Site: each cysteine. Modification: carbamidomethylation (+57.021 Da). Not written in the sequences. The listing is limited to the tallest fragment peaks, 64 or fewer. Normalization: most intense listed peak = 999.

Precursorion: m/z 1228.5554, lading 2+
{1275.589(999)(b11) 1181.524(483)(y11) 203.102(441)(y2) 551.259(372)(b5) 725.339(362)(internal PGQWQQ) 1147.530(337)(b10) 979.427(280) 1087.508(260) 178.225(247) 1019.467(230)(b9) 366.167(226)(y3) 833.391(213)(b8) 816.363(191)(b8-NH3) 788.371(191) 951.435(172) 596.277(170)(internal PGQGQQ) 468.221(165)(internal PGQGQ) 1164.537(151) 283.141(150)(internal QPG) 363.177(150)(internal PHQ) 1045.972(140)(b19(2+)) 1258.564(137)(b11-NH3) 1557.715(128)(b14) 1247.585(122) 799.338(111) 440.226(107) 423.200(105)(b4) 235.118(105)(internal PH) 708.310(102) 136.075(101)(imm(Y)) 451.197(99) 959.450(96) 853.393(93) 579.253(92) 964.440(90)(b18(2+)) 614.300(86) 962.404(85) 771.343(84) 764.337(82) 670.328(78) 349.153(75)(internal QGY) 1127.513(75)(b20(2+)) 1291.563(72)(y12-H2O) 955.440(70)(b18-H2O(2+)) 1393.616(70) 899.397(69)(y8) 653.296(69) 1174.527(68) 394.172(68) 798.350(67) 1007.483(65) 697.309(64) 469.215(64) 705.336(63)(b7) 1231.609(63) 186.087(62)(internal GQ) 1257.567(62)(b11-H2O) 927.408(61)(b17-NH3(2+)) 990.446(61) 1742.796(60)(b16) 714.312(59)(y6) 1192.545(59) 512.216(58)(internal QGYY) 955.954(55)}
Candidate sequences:
1. TSPHQPGQWQQPGQGQQGYYPS, probability 0.99
PTMs: none
Chemical formula: C108H150N32O35
Observed mass: 2455.096 Da

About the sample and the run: Species listed for the study: Hordeum vulgare subsp. vulgare and Komagataella phaffii. Proteolytic digestion was not part of the sample preparation. MS2 spectra: HCD, acquired on Orbitrap Fusion Lumos.